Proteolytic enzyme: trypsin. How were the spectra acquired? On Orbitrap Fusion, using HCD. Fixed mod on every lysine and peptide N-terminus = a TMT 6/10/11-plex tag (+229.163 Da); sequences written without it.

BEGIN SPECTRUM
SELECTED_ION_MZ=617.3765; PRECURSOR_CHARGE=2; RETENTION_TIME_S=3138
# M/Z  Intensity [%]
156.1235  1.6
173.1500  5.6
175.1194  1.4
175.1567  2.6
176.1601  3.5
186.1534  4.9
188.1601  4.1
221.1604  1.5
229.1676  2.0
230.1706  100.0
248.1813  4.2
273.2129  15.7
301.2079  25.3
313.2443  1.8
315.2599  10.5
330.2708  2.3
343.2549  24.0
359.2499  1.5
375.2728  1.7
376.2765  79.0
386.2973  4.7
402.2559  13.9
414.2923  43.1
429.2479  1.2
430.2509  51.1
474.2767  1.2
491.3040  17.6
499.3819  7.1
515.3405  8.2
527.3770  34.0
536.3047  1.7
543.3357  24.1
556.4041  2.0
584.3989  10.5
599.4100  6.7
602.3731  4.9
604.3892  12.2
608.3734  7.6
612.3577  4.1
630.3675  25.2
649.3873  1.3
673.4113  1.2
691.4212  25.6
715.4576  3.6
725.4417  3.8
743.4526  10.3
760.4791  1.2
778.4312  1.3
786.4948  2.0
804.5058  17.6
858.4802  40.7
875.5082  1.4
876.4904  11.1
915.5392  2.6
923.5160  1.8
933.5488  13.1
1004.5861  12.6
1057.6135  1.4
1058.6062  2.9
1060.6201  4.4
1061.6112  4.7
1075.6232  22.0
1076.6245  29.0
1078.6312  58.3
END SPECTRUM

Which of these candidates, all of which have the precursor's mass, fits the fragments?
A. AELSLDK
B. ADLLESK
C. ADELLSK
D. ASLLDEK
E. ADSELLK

Answer A: AELSLDK. Tally of matched b and y ions: 12 for A, 4 for B, 4 for C, 4 for D and 4 for E.

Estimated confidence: very strong
Annotated peaks:
intact tag 230.17
a1 273.21
b1 301.21
y1-NH3 359.25
y1 376.28
a2 402.26
b2 430.25
y2-NH3 474.28
y2 491.30
a3 515.34
b3 543.34
a4 602.37
y3 604.39
precursor-H2O++ 608.37
b4-H2O 612.36
b4 630.37
y4-H2O 673.41
y4 691.42
a5 715.46
b5-H2O 725.44
b5 743.45
y5-H2O 786.49
y5 804.51
b6 858.48
y6-H2O 915.54
y6 933.55